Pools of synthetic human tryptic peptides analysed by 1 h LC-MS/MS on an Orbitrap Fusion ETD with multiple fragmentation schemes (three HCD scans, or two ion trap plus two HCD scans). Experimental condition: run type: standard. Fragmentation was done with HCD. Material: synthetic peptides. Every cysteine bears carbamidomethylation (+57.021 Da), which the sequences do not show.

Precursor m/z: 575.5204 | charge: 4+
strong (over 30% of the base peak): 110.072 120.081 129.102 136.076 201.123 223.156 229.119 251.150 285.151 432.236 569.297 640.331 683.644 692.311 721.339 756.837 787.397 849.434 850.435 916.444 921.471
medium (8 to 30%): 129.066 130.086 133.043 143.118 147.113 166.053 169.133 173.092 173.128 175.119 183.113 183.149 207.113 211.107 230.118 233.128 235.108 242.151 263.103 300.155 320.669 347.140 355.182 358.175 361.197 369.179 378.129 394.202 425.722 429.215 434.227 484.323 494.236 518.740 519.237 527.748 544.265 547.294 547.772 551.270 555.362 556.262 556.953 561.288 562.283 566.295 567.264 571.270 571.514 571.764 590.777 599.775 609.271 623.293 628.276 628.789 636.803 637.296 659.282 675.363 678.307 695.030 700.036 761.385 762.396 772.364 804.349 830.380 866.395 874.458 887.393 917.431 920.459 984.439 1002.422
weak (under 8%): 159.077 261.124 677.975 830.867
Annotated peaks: {"Imm-H": 110.072, "Imm-F": 120.081, "Imm-C(cam)": 133.043, "y1": 175.119, "a2": 223.156, "int. FD-CO": 235.108, "b2": 251.150, "int. FD": 263.103, "y4^2": 285.151, "y5^2": 320.669, "y2": 361.197, "y6^2": 394.202, "y3": 432.236, "b9-H2O^2": 518.740, "b9-NH3^2": 519.237, "b9^2": 527.748, "y9^2": 551.270, "b10^2": 556.262, "y4": 569.297, "parent-NH3^4": 571.270, "b11-H2O^2": 590.777, "b11^2": 599.775, "y11^2": 623.293, "y5": 640.331, "y18^3": 683.644, "b13^2": 692.311, "y19^3": 721.339, "b14^2": 756.837, "y6": 787.397, "b15^2": 830.380, "y7": 916.444}
Sequence: HLGCPRAFDGSGQEFAHAWR, probability 0.99
Modifications: only the fixed ones | Elemental formula: C101H143N33O28S | Theoretical neutral mass: 2298.0501 Da | Share of listed intensity explained: 44% | Neutral mass: 2298.052 Da